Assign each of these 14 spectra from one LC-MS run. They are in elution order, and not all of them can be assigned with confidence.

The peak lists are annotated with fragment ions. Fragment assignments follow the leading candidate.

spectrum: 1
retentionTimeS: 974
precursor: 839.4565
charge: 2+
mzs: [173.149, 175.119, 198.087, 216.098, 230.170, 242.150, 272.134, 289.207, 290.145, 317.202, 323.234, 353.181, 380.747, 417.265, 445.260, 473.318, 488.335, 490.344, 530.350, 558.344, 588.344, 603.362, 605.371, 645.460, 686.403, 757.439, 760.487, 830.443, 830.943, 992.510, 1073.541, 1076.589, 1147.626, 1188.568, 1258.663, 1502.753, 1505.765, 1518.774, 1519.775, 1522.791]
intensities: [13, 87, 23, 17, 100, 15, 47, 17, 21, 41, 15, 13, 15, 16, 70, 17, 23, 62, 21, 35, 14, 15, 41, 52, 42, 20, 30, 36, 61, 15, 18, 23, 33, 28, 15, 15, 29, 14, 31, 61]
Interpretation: none found

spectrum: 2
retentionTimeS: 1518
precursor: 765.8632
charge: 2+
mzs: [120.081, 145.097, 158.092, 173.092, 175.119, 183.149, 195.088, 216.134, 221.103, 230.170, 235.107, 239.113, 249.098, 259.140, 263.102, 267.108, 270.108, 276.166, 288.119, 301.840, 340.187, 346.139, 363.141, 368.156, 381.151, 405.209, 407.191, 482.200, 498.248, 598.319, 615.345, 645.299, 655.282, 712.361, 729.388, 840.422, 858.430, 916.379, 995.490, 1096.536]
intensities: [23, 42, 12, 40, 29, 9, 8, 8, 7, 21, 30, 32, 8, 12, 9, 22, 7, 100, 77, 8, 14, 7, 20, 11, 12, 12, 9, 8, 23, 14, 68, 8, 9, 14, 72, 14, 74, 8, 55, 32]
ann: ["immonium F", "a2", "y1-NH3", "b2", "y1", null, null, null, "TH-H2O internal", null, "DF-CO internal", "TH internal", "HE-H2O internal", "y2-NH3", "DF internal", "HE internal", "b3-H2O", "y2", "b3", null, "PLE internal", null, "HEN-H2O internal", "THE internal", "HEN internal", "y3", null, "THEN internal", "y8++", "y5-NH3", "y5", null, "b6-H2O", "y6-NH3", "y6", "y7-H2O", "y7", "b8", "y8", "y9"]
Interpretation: TADFTHENPLETR
How sure: 99%
Chemical formula: C65H99N19O24
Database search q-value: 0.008

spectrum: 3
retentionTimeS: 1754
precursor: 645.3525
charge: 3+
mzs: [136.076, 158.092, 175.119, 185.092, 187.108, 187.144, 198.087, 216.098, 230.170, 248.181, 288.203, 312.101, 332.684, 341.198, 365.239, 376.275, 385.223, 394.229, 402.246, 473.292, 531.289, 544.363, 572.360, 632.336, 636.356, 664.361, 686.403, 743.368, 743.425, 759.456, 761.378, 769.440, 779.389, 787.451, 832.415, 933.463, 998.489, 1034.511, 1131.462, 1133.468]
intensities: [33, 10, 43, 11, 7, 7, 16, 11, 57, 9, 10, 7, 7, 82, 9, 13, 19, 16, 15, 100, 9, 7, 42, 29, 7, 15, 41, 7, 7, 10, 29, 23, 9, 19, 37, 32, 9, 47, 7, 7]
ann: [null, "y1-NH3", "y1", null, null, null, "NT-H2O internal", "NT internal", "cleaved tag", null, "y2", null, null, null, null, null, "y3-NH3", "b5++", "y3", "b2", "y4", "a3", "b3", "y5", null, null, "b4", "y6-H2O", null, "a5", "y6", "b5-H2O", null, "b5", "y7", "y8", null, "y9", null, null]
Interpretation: K[+229.1629]DVNTLTTAETENLR
How sure: 95%
Other contenders: [+229.1629]-KDVNTLTTAETENLR (5%)
Chemical formula: C78[13C]4H141N22[15N]O30
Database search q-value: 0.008

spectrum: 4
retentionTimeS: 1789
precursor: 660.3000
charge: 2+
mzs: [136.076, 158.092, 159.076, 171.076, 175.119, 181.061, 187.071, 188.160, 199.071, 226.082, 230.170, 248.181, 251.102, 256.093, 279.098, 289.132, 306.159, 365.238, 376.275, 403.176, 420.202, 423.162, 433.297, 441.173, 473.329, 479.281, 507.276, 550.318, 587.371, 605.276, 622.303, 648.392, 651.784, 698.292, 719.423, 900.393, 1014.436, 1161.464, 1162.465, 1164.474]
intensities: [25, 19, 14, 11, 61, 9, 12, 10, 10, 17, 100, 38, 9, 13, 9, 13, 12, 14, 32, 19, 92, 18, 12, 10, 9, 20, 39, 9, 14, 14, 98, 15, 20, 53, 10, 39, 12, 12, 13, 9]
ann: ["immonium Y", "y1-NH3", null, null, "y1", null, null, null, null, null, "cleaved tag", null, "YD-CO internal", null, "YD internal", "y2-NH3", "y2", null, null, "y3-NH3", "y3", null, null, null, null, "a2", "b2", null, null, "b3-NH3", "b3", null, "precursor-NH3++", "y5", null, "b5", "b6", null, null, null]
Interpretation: [+229.1629]-NYDYDNMR
How sure: 99%
Chemical formula: C53[13C]4H83N14[15N]O19S
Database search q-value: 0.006

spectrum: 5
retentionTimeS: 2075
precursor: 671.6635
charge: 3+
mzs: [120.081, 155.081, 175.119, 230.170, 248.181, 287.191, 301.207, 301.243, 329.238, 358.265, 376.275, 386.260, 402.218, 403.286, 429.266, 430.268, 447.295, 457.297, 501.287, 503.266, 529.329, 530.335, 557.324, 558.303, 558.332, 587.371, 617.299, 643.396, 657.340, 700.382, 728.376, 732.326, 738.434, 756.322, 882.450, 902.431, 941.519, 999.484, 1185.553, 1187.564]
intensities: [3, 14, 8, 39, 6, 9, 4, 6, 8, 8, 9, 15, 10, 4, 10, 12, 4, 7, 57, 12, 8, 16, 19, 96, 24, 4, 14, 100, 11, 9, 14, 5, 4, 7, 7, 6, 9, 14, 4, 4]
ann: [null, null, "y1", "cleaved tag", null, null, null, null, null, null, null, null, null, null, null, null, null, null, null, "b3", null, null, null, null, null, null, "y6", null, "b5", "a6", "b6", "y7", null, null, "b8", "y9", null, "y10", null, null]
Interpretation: [+229.1629]-SGEPGAPGMPGLDGAQGER isolated at M+1
How sure: 99%
Chemical formula: C80[13C]4H135N24[15N]O30S
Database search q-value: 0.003

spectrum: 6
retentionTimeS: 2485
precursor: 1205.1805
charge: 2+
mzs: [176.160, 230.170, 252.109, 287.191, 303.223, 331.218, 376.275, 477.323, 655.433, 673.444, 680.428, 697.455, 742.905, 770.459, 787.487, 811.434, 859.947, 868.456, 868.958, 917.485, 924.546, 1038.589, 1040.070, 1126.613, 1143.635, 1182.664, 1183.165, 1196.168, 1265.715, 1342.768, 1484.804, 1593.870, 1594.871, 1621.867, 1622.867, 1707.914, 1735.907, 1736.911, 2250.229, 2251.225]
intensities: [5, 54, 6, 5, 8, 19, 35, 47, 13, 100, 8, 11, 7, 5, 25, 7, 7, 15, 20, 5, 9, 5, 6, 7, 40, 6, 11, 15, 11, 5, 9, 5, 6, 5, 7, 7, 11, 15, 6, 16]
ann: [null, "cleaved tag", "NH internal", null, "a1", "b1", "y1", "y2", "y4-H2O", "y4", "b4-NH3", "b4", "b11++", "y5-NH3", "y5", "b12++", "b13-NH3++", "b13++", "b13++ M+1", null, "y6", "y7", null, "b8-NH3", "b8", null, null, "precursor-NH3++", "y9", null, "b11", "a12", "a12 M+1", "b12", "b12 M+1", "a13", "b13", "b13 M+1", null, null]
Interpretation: [+229.1629]-TPLRPFSDNINHNPVTK[+229.1629] isolated at M+1
How sure: 99%
Chemical formula: C102[13C]8H176N28[15N]2O30
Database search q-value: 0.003

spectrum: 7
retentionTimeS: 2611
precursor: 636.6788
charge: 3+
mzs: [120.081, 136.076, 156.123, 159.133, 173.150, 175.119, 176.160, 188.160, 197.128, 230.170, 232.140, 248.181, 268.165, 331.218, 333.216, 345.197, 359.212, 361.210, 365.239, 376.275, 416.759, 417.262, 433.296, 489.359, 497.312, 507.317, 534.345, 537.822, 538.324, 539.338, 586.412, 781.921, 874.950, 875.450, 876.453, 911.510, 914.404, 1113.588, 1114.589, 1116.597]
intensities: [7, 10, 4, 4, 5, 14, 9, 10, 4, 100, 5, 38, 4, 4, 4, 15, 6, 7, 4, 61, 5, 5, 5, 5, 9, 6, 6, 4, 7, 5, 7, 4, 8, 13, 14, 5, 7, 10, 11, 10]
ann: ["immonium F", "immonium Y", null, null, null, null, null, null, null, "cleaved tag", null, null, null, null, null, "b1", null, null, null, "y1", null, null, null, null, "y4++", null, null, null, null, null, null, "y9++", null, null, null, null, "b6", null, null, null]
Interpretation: [+229.1629]-DFGSYDEMK[+229.1629]K[+229.1629] isolated at M+1
How sure: 35%

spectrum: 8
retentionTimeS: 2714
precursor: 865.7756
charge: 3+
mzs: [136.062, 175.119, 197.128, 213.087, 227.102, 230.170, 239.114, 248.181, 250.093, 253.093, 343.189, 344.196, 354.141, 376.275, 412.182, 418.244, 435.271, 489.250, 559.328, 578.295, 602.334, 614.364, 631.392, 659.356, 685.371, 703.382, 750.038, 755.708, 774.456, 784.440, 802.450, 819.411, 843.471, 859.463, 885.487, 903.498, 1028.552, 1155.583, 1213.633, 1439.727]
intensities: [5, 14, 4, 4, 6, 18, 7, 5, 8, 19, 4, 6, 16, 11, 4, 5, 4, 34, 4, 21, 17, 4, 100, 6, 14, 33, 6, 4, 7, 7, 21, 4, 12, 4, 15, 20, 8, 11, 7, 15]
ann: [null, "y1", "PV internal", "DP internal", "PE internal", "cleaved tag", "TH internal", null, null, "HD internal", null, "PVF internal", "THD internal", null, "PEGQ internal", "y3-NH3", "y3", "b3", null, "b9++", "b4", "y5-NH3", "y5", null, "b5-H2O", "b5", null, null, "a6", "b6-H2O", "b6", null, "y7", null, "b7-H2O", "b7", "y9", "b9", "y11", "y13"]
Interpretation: [+229.1629]-GSDITVTHDPEGQGQPDPVFIR isolated at M+1
How sure: 99%
Chemical formula: C110[13C]4H177N30[15N]O38
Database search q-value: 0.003

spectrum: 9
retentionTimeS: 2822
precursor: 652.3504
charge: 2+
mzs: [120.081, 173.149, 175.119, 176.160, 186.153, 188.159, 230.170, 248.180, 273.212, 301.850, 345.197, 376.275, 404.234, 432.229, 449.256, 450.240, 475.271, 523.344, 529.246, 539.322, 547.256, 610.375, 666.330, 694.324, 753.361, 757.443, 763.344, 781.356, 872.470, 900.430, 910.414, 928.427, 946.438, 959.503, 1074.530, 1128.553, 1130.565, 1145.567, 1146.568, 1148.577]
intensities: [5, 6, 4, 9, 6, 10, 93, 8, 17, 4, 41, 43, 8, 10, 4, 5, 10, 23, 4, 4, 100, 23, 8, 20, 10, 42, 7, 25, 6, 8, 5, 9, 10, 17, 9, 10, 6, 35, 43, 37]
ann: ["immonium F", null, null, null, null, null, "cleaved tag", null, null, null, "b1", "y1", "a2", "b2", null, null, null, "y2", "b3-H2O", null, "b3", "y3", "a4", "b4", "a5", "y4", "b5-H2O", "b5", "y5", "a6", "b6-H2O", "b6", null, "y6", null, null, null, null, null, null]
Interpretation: [+229.1629]-DSDFSFK[+229.1629]
How sure: 99%
Chemical formula: C54[13C]8H92N10[15N]2O18
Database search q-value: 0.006

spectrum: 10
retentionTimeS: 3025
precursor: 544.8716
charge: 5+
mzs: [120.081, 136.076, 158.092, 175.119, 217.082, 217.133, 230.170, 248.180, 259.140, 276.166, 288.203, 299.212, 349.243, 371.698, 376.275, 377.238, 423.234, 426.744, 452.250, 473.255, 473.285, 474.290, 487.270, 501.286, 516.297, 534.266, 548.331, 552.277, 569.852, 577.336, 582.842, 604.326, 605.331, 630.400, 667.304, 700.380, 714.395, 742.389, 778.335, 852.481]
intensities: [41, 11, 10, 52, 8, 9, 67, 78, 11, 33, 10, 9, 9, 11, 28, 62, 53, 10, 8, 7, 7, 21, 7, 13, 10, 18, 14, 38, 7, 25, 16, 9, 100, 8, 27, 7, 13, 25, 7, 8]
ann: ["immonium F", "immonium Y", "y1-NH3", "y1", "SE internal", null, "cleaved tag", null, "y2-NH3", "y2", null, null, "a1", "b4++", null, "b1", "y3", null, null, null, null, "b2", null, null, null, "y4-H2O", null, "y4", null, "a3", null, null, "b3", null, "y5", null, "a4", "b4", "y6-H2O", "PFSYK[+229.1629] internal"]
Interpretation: [+229.1629]-FPMHPFSYK[+229.1629]SENEDEFTR isolated at M+1
How sure: 98%
Chemical formula: C118[13C]8H181N27[15N]2O36S
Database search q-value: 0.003

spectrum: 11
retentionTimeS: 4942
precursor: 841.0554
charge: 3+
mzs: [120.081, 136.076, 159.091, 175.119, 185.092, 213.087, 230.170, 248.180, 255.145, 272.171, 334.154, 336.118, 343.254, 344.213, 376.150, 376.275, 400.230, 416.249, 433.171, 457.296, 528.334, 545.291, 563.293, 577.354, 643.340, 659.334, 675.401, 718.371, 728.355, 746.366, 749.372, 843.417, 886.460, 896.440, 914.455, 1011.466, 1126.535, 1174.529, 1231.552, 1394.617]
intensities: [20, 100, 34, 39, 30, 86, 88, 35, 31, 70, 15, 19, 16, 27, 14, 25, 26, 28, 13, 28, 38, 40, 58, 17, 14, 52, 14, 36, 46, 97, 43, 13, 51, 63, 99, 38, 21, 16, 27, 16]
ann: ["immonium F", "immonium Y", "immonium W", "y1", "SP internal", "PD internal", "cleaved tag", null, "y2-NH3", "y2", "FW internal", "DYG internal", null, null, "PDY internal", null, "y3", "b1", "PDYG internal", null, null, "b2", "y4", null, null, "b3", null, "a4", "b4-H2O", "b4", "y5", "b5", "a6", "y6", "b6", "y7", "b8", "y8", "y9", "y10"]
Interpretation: [+229.1629]-WENSPAPDYGYDFWYQPR isolated at M+1
How sure: 99%
Chemical formula: C117[13C]4H155N26[15N]O33
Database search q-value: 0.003

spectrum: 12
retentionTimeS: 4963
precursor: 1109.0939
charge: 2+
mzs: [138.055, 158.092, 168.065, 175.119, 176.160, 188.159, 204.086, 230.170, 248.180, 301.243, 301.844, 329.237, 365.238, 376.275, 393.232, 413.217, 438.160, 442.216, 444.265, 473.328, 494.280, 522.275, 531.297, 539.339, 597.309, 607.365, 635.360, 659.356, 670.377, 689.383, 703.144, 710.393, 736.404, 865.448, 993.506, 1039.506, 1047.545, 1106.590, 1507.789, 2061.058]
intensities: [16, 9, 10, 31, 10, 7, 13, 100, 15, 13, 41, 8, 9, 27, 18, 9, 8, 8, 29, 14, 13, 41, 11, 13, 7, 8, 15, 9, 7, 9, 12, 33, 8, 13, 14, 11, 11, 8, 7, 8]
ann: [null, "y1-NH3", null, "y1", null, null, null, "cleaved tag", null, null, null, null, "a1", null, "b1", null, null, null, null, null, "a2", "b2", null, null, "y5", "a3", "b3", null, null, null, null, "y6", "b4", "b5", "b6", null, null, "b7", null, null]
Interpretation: [+229.1629]-YEITEQLTALDLHIGDR isolated at M+1
How sure: 99%
Chemical formula: C95[13C]4H159N24[15N]O32
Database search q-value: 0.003

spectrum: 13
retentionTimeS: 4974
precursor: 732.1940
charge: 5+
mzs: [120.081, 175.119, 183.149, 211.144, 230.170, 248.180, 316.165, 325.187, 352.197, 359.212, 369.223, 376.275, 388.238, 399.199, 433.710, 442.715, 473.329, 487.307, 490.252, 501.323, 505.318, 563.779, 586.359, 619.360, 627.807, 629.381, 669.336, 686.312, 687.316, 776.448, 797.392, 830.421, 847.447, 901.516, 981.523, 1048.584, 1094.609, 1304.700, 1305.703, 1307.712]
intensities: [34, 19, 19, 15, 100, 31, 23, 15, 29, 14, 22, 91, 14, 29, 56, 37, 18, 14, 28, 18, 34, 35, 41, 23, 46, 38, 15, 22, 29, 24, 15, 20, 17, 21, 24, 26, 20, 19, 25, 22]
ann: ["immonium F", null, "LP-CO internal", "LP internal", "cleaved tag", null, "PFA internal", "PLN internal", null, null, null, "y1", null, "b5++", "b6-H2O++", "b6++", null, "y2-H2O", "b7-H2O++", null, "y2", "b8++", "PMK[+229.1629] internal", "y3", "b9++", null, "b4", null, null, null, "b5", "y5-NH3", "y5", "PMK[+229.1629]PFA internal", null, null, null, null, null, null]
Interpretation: [+229.1629]-AHC[+57.0215]AQSIEQLPMK[+229.1629]PFAFPSPLNNNEK[+229.1629] isolated at M+1
How sure: 90%
Chemical formula: C155[13C]12H262N39[15N]3O45S2
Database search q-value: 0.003

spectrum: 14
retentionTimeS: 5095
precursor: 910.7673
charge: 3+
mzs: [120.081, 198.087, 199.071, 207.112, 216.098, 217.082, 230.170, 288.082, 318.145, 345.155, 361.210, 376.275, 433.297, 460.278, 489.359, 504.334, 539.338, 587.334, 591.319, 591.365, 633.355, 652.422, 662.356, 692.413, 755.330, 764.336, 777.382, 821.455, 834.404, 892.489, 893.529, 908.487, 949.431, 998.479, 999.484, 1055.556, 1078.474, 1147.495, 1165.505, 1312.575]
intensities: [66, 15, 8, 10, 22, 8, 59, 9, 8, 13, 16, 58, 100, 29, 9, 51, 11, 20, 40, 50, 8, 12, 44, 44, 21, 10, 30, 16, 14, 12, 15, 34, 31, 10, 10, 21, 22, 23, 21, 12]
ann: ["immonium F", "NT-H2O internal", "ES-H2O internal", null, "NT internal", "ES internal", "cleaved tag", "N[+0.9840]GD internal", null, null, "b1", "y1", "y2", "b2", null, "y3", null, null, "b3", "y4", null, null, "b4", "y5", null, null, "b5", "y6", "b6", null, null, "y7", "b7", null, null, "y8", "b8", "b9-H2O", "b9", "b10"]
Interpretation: [+229.1629]-MVMAN[+0.9840]GDESFNTFFSETSAGK[+229.1629] isolated at M+1
How sure: 90%
Chemical formula: C113[13C]8H183N25[15N]2O40S2

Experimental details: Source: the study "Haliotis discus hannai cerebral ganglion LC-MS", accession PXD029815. Sample: Haliotis discus hannai. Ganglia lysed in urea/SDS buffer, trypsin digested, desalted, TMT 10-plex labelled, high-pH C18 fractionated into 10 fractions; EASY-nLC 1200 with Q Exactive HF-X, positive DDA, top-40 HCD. The peptides come from proteins digested with trypsin. Precursor fragmentation: HCD.